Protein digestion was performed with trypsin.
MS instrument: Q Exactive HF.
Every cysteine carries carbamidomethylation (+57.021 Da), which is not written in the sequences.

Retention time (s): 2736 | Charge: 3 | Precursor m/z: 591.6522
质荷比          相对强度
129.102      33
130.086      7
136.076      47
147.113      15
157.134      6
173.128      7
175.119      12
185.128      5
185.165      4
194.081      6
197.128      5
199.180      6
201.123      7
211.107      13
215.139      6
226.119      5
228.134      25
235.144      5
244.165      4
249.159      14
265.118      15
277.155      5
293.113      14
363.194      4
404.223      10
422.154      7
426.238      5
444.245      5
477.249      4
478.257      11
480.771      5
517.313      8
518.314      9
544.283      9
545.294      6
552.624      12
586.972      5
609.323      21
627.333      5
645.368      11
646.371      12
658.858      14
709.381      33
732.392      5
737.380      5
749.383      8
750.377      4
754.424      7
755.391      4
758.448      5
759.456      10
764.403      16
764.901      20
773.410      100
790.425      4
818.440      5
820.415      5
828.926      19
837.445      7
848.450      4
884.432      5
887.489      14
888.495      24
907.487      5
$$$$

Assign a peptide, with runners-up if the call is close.
- VQQTVQEIFGRQPSR [very strong]

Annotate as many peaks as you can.
175.119 is y(1) | 211.107 is b(2)-NH3 | 228.134 is b(2) | 480.771 is y(8)^2 | 545.294 is y(9)^2 | 609.323 is y(10)^2 | 658.858 is y(11)^2 | 709.381 is y(12)^2 | 764.403 is y(13)-H2O^2 | 764.901 is y(13)-NH3^2 | 773.410 is y(13)^2 | 828.926 is y(14)-NH3^2 | 837.445 is y(14)^2
Looks chimeric with: YEELQITAGR [z=2] - 293.113 is b(2) | 404.223 is y(4) | 422.154 is b(3) | 645.368 is y(6) | 758.448 is y(7) | 887.489 is y(8)